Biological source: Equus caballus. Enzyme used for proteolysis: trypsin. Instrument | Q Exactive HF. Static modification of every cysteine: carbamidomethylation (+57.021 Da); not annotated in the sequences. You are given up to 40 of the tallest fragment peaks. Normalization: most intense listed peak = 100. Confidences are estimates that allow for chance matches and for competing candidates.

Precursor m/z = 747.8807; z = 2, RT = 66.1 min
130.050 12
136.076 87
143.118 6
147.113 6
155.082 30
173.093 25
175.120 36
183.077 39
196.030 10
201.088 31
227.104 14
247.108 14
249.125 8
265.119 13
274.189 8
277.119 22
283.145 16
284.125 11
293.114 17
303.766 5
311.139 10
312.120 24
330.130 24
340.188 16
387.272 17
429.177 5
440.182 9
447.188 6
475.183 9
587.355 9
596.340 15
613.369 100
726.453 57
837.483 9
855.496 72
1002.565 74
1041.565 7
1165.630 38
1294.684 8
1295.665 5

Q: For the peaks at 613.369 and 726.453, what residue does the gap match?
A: Gap of 113.084 observed, consistent with residue mass 113.084 for leucine or isoleucine (L/I).

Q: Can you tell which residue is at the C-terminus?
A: Arginine, written R.

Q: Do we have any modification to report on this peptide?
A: None to report.

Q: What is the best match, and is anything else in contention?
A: EAEYFELPELVR [very high, 99%]

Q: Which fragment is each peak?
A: 175.120 y1 | 274.189 y2 | 387.272 y3 | 613.369 y5 | 726.453 y6 | 855.496 y7 | 1002.565 y8 | 1165.630 y9 | 201.088 b2 | 330.130 b3 | 596.340 y5-17 | 837.483 y7-18 | 183.077 b2-18 | 312.120 b3-18 | 475.183 b4-18 | 173.093 a2 | 227.104 int. PE | 249.125 int. FE-28 | 265.119 int. EY-28 | 277.119 int. FE | 283.145 int. YF-28 | 293.114 int. EY | 311.139 int. YF | 340.188 int. ELP | 440.182 int. EYF | 136.076 Y immonium

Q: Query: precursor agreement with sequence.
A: Calculation gives m/z 747.8774, hence an error of +4.4 ppm.

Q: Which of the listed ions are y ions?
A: y1, y2, y3, y5, y6, y7, y8 and y9.

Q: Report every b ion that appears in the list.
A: b2 and b3.